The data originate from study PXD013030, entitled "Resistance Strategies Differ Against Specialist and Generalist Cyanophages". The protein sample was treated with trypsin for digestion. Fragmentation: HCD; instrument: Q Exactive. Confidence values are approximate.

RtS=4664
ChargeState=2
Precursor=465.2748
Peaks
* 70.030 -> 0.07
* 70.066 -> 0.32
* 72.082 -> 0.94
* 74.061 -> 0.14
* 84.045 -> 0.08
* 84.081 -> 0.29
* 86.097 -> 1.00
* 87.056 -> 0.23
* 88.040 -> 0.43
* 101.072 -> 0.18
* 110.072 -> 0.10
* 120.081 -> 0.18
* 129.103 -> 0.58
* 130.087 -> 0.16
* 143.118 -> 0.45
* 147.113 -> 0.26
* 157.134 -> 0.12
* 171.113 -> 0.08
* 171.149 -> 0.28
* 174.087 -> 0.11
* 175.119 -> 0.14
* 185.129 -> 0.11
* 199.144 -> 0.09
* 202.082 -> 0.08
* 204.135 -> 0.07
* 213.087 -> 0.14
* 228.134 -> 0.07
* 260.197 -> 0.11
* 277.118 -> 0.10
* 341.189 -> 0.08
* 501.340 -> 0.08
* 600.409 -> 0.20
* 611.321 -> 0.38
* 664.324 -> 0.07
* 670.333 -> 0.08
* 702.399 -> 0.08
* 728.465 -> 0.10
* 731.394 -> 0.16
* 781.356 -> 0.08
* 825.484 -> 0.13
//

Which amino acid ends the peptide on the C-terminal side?
Lysine (K).

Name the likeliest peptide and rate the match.
NSQVQLIK
Match probability: 0.99

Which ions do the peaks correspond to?
72.082 -> V immonium, 84.045 -> Q-NH3 immonium, 84.081 -> K-NH3 immonium, 86.097 -> L/I immonium, 87.056 -> a1, 101.072 -> Q immonium, 129.103 -> y1-H2O, 130.087 -> y1-NH3, 147.113 -> y1, 174.087 -> a2, 202.082 -> b2, 260.197 -> y2, 501.340 -> y4, 600.409 -> y5, 728.465 -> y6

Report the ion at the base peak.
Identity of m/z 86.097: L/I immonium - the immonium ion of leucine or isoleucine.